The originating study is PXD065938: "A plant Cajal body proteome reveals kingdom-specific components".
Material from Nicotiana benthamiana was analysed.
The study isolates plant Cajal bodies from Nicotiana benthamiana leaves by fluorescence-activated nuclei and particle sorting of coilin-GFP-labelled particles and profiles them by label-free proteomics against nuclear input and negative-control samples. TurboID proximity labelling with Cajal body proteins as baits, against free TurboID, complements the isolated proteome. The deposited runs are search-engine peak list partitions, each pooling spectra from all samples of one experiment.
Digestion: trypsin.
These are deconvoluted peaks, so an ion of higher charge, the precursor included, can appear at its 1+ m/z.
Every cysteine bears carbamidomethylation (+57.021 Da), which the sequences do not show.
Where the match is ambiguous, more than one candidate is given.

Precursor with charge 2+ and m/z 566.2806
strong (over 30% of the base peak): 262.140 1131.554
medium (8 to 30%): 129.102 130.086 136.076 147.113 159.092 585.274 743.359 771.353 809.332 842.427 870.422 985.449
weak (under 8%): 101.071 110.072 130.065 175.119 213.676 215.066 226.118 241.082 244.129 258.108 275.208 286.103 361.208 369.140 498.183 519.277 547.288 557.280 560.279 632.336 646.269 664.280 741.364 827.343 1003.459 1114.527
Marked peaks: 147.113 [y1 +K], 262.140 [y2 +D], 361.208 [y3 +V], 547.288 [y4 +W], 585.274 [b5], 771.353 [b6 +W], 870.422 [b7 +V], 985.449 [b8 +D], 129.102 [y1-H2O], 130.086 [y1-NH3], 244.129 [y2-H2O], 743.359 [a6], 842.427 [a7], 557.280 [precursor-H2O++], 1131.554 [precursor], 101.071 [imm Q], 159.092 [imm W]
Best candidate: RGENQWVDK
Confidence: 99%
Modifications: none
Precursor error: -0.2 ppm
Backbone bonds with an ion: 4 of 8
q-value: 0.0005
Observed mass: 1130.547 Da
Stretches of unproven order: R1-Q5